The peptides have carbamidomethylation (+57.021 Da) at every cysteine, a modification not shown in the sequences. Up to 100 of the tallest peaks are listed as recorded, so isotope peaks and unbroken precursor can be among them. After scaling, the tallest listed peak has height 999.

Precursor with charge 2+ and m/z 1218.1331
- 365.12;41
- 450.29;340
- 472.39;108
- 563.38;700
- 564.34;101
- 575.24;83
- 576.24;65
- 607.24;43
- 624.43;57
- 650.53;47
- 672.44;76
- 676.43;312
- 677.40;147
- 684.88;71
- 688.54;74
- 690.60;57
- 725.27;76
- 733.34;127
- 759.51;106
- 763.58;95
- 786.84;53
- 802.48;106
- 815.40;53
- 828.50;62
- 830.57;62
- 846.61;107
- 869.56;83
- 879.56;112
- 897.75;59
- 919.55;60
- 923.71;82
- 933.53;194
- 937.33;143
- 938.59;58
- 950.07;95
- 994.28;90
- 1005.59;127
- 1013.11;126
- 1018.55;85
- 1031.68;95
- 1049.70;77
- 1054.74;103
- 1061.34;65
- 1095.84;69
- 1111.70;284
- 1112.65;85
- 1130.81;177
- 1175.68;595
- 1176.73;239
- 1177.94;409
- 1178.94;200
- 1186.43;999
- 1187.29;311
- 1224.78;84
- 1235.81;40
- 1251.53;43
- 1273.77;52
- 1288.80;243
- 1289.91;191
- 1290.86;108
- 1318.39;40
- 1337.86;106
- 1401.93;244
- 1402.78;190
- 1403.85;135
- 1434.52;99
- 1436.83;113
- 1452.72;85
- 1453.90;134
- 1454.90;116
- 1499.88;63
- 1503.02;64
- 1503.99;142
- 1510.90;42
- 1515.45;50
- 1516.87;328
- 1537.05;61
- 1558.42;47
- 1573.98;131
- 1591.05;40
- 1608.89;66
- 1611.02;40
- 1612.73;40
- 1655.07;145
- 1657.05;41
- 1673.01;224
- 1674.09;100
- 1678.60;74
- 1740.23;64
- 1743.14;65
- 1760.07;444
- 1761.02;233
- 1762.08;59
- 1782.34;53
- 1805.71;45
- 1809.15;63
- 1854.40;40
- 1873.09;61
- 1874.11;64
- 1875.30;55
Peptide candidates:
1. (pyro)-QPLQLLSGVDILGNASSALGHM(ox)SK (almost certain)
PTMs: cyclisation to pyroglutamate on the N-terminus and oxidation on M22; Theoretical neutral mass: 2434.2526 Da; Intensity explained: 46%; Cleavages seen: 13 of 23; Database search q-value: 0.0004; Stretches of unproven order: Q1-Q4, G8-V9, G13-A15, G20-K24
What each peak is: 563.38 (b5), 1175.68 (y12), 1760.07 (y18), 450.29 (b4), 1516.87 (y15), 676.43 (b6), 1401.93 (y14), 1288.80 (y13), 1176.73 (y12 M+1), 1761.02 (y18 M+1), 1673.01 (y17), 933.53 (y9), 1289.91 (y13 M+1), 1402.78 (y14 M+1), 1130.81 (b11-NH3), 677.40 (b6 M+1), 937.33 (y19++), 846.61 (y8), 802.48 (b8-H2O), 759.51 (y7), 564.34 (b5 M+1), 1674.09 (y17 M+1), 763.58 (b7), 575.24 (y5), 688.54 (y6), 1874.11 (y19 M+1), 1503.02 (b15), 1499.88 (y15-NH3), 1873.09 (y19), 919.55 (b9)

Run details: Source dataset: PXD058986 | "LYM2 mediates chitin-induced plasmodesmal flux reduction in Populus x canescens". Sample species: Populus tremula x Populus alba. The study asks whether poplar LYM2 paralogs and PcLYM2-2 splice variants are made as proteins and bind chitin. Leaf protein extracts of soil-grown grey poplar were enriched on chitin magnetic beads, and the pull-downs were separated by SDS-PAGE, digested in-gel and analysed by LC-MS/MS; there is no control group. Sample details: strain: INRA 717-1B4; material: leaf; extract: chitin bead affinity pull-down, SDS-PAGE gel slice in-gel tryptic digest. The digest was prepared with trypsin. Mass spectrometer: LTQ Orbitrap Velos. Expect fragment mass errors of up to 0.5 m/z.